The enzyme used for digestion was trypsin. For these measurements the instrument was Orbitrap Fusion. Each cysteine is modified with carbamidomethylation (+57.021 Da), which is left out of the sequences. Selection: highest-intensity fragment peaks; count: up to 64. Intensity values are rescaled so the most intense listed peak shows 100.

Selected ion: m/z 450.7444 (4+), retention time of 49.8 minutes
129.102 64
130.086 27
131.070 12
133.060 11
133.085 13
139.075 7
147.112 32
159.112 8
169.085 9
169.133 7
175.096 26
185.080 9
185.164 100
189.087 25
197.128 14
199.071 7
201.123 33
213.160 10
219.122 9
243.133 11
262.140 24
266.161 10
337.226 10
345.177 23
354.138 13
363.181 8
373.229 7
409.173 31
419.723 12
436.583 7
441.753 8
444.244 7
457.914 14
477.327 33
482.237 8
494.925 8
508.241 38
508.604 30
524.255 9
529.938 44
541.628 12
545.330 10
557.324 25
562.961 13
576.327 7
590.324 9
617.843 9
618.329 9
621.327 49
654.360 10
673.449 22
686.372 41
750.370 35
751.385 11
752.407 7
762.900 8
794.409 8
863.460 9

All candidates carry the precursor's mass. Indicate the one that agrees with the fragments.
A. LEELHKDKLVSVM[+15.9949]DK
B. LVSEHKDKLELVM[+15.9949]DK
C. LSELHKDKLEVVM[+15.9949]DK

It is B, LVSEHKDKLELVM[+15.9949]DK. Matches (b and y ions) = 6 for A, 15 for B and 6 for C.

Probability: 99%
Fragment matches: 147.112 is y_1; 262.140 is y_2; 409.173 is y_3; 508.241 is y_4; 621.327 is y_5; 750.370 is y_6; 863.460 is y_7; 617.843 is y_10^2; 686.372 is y_11^2; 457.914 is y_11^3; 794.409 is y_13^2; 529.938 is y_13^3; 562.961 is y_14^3; 213.160 is b_2; 590.324 is b_10^2; 129.102 is y_1-18; 130.086 is y_1-17; 345.177 is y_3-64; 444.244 is y_4-64; 185.164 is a_2; 243.133 is internal LE; 266.161 is internal HK; 354.138 is internal SEH; 482.237 is internal SEHK